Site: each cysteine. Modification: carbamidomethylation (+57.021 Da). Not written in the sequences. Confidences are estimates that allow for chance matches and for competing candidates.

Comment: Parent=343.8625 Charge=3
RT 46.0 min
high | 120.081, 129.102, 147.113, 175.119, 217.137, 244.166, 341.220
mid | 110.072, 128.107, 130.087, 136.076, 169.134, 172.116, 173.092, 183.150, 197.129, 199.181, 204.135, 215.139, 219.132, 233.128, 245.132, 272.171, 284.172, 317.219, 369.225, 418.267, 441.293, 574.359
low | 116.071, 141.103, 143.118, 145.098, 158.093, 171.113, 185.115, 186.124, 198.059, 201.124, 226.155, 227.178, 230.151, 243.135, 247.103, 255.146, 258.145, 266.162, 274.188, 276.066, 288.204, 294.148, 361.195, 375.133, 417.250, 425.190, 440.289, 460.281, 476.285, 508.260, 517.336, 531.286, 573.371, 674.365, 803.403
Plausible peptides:
1. ILEYNIHK, 95%
Calculated mass: 1028.5655 Da
Error: +0.2 ppm
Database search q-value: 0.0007
From protein: DUF3456 domain-containing protein (A0A8R2DP43)
Fragment annotation: 110.072: imm(H), 129.102: y1-H2O, 130.087: y1-NH3, 136.076: imm(Y), 147.113: y1, 199.181: a2, 227.178: b2, 266.162: y2-H2O, 284.172: y2, 674.365: y5, 803.403: y6

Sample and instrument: The analysed material came from Bombyx mori. Sample conditions: material: whole animal; time: pupa, day 3 post-pupation; stage: pupa. The protease here was trypsin. Fragmentation by HCD; spectra measured on Orbitrap Exploris 480.